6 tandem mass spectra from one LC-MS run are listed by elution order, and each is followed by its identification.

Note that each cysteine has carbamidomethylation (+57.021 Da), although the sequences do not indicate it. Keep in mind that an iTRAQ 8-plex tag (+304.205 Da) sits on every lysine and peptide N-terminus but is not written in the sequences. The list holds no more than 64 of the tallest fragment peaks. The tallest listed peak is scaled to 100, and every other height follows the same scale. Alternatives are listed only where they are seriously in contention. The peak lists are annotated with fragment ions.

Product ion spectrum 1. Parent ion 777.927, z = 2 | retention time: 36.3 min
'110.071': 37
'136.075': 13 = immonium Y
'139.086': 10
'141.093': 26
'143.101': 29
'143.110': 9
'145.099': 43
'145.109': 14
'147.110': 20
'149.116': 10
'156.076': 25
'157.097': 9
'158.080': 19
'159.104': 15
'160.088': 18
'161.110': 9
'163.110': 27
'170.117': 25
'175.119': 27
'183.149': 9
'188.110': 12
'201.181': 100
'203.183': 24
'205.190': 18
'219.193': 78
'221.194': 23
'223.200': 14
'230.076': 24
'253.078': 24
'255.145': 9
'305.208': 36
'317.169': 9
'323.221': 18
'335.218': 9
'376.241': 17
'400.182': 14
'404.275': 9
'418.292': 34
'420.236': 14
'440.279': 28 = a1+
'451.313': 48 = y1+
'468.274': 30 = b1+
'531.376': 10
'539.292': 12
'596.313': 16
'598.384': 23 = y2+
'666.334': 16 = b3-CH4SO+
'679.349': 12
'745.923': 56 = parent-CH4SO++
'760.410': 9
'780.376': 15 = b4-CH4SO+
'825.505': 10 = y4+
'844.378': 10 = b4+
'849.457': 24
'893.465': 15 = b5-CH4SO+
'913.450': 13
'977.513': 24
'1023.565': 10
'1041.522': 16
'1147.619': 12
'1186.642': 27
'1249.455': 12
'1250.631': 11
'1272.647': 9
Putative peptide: YM(+15.99)DNIFK [fairly confident]
Mods: oxidation on M2; Chemical formula: C57[13C]14H111N15[15N]2O19S

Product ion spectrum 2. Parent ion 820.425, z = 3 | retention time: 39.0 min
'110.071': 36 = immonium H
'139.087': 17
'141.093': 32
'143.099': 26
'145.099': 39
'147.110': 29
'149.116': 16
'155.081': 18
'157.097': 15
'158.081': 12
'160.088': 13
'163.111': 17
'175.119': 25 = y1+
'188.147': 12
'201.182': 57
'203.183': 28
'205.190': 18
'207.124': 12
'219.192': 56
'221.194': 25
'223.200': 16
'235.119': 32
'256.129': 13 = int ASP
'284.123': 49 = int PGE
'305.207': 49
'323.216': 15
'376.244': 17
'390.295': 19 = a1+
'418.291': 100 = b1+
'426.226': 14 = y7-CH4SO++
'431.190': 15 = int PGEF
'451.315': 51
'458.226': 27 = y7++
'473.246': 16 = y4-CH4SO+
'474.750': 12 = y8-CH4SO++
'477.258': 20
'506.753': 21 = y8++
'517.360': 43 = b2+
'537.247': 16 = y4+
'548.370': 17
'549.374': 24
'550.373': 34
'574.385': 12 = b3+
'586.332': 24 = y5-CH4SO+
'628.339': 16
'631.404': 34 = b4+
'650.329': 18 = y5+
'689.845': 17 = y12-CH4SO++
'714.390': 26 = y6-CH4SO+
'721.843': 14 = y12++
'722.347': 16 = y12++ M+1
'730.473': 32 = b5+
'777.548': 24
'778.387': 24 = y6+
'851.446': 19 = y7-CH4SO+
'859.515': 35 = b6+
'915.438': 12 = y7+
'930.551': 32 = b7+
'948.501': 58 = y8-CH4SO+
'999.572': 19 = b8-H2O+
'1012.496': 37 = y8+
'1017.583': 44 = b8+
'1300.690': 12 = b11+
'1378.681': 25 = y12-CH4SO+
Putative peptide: IVGGVEASPGEFPHQISM(+15.99)QR [confident]
Mods: oxidation on M18; Chemical formula: C100[13C]7H171N30[15N]O33S

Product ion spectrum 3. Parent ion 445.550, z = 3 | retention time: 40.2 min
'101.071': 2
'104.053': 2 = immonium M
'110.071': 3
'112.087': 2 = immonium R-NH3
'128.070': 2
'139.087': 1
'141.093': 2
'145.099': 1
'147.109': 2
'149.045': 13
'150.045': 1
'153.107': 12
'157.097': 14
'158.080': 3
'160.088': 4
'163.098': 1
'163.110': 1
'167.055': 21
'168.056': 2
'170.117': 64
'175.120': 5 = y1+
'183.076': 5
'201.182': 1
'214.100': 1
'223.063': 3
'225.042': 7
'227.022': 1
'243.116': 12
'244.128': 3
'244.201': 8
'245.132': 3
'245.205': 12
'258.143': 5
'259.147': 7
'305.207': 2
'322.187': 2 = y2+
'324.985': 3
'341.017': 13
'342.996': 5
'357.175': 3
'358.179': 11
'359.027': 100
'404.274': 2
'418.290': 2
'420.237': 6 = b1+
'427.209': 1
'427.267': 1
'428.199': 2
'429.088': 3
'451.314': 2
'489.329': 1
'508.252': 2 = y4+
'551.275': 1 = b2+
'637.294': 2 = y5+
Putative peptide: DMFEGEFR [fairly confident]
Mods: only the fixed ones; Chemical formula: C52[13C]7H87N14[15N]O18S

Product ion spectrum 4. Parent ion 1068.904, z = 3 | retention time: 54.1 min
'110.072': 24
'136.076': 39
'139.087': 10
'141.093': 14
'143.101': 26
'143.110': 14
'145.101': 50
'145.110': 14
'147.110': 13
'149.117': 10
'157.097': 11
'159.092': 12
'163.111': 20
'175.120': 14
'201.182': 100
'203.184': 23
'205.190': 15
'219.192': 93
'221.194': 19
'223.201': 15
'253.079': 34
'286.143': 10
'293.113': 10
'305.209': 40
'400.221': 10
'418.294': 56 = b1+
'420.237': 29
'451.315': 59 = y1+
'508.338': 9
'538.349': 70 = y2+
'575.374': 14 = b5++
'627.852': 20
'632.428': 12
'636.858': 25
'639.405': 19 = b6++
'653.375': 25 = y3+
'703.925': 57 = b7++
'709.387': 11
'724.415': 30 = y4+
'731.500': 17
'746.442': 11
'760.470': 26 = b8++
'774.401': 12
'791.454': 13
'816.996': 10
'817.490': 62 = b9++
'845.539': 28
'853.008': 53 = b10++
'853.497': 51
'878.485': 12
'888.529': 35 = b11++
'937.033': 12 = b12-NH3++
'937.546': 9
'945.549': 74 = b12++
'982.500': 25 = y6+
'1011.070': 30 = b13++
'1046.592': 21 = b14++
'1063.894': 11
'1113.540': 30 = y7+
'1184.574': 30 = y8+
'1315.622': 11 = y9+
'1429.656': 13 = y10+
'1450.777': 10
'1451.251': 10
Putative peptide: LGKLEQELNAANMAMEEADSK [confident]
Mods: only the fixed ones; Chemical formula: C115[13C]21H230N35[15N]3O45S2

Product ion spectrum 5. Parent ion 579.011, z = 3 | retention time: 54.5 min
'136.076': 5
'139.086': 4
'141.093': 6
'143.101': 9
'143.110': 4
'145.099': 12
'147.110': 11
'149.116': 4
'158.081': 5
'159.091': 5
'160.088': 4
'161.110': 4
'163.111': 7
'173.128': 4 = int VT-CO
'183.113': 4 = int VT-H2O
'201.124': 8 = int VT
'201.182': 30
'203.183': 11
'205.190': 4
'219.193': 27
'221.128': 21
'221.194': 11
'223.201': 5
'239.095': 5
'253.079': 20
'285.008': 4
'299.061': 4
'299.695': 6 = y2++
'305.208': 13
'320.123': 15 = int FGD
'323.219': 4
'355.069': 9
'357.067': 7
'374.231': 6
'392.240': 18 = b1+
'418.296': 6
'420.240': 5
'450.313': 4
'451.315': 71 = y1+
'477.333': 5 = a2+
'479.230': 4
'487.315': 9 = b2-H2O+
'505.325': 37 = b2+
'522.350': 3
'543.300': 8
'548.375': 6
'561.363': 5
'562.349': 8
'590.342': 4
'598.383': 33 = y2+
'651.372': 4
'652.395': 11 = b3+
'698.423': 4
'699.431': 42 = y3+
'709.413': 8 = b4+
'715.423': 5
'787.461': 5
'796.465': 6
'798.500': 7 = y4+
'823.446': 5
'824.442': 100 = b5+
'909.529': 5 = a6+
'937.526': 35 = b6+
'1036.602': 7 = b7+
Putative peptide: SIFGDLVTFK [confident]
Mods: only the fixed ones; Chemical formula: C68[13C]14H131N17[15N]2O21

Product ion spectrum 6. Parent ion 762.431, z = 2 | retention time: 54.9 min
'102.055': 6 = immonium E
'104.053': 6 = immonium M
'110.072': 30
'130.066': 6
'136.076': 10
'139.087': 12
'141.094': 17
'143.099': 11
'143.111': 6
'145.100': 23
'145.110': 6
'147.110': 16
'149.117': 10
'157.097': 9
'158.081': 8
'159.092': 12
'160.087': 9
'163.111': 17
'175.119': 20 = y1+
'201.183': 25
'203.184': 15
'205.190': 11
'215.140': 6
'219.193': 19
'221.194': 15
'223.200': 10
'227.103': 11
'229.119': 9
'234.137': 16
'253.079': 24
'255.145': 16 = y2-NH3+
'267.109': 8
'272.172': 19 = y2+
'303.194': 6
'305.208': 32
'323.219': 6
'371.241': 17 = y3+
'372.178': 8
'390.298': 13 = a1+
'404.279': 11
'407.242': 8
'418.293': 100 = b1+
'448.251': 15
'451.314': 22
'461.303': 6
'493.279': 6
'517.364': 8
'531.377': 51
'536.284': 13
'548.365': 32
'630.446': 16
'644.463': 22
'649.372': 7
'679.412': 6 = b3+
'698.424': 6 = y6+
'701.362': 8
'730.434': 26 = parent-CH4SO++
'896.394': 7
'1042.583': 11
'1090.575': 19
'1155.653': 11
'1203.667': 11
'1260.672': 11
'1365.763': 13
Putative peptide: IFNM(+15.99)VVEVPR [confident]
Mods: oxidation on M4; Chemical formula: C62[13C]7H114N17[15N]O18S

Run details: Sample source (organism): Penaeus vannamei. Enzyme used for proteolysis: trypsin. Spectrometer: Q Exactive HF.